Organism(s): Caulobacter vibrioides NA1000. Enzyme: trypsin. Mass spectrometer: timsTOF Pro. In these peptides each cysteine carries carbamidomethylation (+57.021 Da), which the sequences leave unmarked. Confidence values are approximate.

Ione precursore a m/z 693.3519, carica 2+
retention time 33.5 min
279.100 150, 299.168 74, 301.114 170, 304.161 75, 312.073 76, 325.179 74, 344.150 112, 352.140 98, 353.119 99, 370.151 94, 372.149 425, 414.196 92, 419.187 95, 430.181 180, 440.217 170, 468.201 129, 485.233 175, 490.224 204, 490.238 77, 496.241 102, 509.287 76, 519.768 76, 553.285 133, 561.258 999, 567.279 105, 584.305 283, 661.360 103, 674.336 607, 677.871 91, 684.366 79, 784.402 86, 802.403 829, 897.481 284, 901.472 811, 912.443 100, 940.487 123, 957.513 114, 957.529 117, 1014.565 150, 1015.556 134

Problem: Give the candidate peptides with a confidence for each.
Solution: ADNALVQLAADER
Reliability: high

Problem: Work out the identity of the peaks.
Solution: 561.258: y5+; 802.403: y7+; 901.472: y8+; 674.336: y6+; 372.149: b4+; 584.305: b6+; 490.224: y4+; 485.233: b5+; 301.114: b3+; 1014.565: y9+; 468.201: b5-NH3+; 567.279: b6-NH3+; 419.187: y3+; 414.196: int. DNAL; 784.402: y7-H2O+; 304.161: y2+; 299.168: int. NAL

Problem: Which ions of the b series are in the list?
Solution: b3, b4, b5 and b6.